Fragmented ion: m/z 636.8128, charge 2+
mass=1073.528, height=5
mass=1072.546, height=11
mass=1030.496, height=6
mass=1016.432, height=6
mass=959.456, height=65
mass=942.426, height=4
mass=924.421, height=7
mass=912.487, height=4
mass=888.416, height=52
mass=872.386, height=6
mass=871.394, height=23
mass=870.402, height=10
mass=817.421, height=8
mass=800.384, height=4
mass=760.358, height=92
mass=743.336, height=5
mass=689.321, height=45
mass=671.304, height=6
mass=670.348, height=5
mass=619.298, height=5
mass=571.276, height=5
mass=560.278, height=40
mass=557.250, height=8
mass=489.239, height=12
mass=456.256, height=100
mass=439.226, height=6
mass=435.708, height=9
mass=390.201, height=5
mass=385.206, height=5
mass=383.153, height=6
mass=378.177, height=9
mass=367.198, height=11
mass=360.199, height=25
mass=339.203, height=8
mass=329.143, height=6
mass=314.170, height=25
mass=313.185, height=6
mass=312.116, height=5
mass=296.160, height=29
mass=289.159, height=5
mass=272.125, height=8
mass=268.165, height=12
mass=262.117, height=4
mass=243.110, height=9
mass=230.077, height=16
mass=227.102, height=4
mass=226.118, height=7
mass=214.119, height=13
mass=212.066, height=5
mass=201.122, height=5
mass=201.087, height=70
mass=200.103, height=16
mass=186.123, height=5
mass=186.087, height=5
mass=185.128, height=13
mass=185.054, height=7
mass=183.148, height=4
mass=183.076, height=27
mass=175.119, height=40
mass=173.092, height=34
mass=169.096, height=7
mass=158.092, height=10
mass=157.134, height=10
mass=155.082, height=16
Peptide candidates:
  EALAQAEAEANR (0.99)
Modifications: none; Precursor mass error: +0.4 ppm; Share of listed intensity explained: 69%; Cleavages seen: 10 of 11; Precursor neutral mass: 1271.611 Da; Residues the ladder does not order: E1-A2
Annotated peaks: 175.119 (y1 +R), 289.159 (y2 +N), 360.199 (y3 +A), 489.239 (y4 +E), 560.278 (y5 +A), 689.321 (y6 +E), 760.358 (y7 +A), 888.416 (y8 +Q), 959.456 (y9 +A), 1072.546 (y10 +L), 201.087 (b2 +EA), 314.170 (b3 +L), 385.206 (b4 +A), 158.092 (y1-17), 671.304 (y6-18), 743.336 (y7-17), 870.402 (y8-18), 871.394 (y8-17), 435.708 (y8-18^2+), 942.426 (y9-17), 183.076 (b2-18), 296.160 (b3-18), 367.198 (b4-18), 173.092 (a2), 157.134 (internal AL-28), 185.128 (internal AL), 186.087 (internal AN), 200.103 (internal AQ), 272.125 (internal AEA), 313.185 (internal LAQ), 329.143 (internal QAE)

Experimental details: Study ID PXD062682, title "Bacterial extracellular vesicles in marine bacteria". Survey of bacterial extracellular vesicles (BEVs) in surface waters along a South Pacific Ocean transect, comparing BEV protein cargo with the cellular metaproteome across oceanic provinces (upwelling, transition, gyre, western region). Sample conditions: organism: marine metagenome; setting: surface seawater, about 6 m depth, South Pacific Ocean. Digestion: trypsin. Instrument: Q Exactive HF (fragmentation by HCD).